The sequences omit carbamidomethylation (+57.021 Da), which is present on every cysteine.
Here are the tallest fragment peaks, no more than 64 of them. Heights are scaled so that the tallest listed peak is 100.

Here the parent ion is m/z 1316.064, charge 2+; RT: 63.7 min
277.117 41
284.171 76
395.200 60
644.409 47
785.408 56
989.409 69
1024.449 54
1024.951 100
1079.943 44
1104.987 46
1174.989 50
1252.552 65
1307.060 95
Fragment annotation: 284.171 y2 +HK | 785.408 y6 | 1024.449 y16^2 | 277.117 b2 +EF | 395.200 y3-H2O | 1307.060 prec-H2O^2 | 1024.951 y16^2 M+1
Proposed peptide: EFFCPEHSECICHICLVEHK
How sure: 0.60
Not ruled out: something unlisted, 0.40

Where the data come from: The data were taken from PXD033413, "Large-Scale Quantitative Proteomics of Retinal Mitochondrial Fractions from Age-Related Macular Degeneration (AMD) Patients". This one is from Homo sapiens. Sample conditions: material: retinal pigment epithelium, organelle-enriched fraction; clinical group: early AMD (Minnesota Grading System stage 2). Digestion: trypsin. Source instrument: Orbitrap Fusion Lumos.